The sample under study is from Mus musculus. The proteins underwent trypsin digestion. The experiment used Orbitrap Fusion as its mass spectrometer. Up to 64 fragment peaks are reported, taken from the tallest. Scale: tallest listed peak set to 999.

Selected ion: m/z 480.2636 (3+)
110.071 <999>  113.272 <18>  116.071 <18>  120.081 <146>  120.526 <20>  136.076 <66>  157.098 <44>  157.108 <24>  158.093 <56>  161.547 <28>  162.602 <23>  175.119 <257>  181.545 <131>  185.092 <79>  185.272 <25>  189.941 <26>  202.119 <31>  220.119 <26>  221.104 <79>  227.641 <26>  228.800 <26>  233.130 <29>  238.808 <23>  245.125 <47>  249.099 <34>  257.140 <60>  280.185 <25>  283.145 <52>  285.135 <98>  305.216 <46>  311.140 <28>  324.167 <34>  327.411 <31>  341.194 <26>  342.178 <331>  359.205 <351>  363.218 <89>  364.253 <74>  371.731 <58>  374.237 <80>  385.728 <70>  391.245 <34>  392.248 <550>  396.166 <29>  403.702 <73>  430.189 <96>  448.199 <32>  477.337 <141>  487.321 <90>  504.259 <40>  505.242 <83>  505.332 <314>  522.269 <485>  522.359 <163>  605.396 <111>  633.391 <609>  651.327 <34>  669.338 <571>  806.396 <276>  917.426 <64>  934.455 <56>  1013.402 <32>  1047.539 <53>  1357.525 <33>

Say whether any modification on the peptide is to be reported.
Yes, the peptide has a TMTpro tag on the N-terminus.

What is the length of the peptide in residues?
It has 9 residues.

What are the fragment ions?
110.071 (imm(H)) | 120.081 (imm(F)) | 136.076 (imm(Y)) | 157.098 (int(PS-CO)) | 157.108 (y1-H2O) | 158.093 (y1-NH3) | 175.119 (y1) | 185.092 (int(PS)) | 245.125 (y2-NH3) | 257.140 (int(HF-CO)) | 283.145 (int(FY-CO)) | 285.135 (int(HF)) | 305.216 (whole tag) | 311.140 (int(FY)) | 341.194 (y3-H2O) | 342.178 (y3-NH3) | 359.205 (y3) | 364.253 (a1) | 385.728 (b4 2+) | 392.248 (b1) | 403.702 (y6 2+) | 448.199 (int(HFY)) | 477.337 (a2) | 487.321 (b2-H2O) | 504.259 (y4-H2O) | 505.242 (y4-NH3) | 505.332 (b2) | 522.269 (y4) | 605.396 (a3) | 633.391 (b3) | 651.327 (y5-H2O) | 669.338 (y5) | 806.396 (y6) | 917.426 (y7-NH3) | 934.455 (y7) | 1047.539 (y8)

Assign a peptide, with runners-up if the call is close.
[TMTpro]-SLQHFYPSR, probability 99%

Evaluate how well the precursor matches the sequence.
Calculated m/z 480.2636 implies an error of 0.0 ppm.

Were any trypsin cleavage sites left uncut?
None.